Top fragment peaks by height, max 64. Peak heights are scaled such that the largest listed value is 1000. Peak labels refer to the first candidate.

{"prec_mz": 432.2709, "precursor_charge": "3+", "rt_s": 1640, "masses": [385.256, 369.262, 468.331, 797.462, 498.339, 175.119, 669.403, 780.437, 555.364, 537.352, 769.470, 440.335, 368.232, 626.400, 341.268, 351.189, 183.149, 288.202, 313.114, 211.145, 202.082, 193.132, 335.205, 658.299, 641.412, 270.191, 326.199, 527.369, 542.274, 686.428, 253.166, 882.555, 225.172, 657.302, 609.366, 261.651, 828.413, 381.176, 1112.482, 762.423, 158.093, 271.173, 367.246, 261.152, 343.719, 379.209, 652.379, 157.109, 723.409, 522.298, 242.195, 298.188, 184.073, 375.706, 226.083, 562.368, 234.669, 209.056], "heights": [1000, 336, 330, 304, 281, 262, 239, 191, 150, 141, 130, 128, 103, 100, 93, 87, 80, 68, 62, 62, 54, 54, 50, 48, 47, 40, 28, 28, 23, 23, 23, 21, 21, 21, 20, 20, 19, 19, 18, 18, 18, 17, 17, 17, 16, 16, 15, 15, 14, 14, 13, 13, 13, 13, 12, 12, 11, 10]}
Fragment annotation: y3 = 385.256 | b3 = 369.262 | b4 = 468.331 | b7 = 797.462 | y4 = 498.339 | y1 = 175.119 | b6 = 669.403 | b7-NH3 = 780.437 | b5 = 555.364 | b5-H2O = 537.352 | a7 = 769.470 | a4 = 440.335 | y3-NH3 = 368.232 | y5 = 626.400 | a3 = 341.268 | int LP-CO = 183.149 | y2 = 288.202 | int LP = 211.145 | int SN = 202.082 | y3++ = 193.132 | b6++ = 335.205 | a6 = 641.412 | b2 = 270.191 | b6-H2O++ = 326.199 | a5 = 527.369 | b2-NH3 = 253.166 | y5-NH3 = 609.366 | y1-NH3 = 158.093 | y2-NH3 = 271.173 | y3-H2O = 367.246 | b6-NH3 = 652.379 | y1-H2O = 157.109 | y6-NH3 = 723.409 | a2 = 242.195 | int SN-H2O = 184.073 | b4++ = 234.669
Best match: RIVVSNQLPLR - 99%
Molecular formula: C57H103N19O15; Cleavages seen: 9 of 10; Precursor neutral mass: 1293.791 Da; Order not fixed by the main ion series: R1-I2
Another precursor seems to contribute: RGHIGLDYFGR [z=3] - b3 = 351.189 | y3 = 379.209 | y4 = 542.274 | y5 = 657.302

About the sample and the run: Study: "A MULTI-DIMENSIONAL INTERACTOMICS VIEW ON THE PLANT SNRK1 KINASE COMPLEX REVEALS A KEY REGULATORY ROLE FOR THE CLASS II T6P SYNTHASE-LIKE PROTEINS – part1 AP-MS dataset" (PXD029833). Species: Arabidopsis thaliana. Enzymatic digestion was performed using trypsin.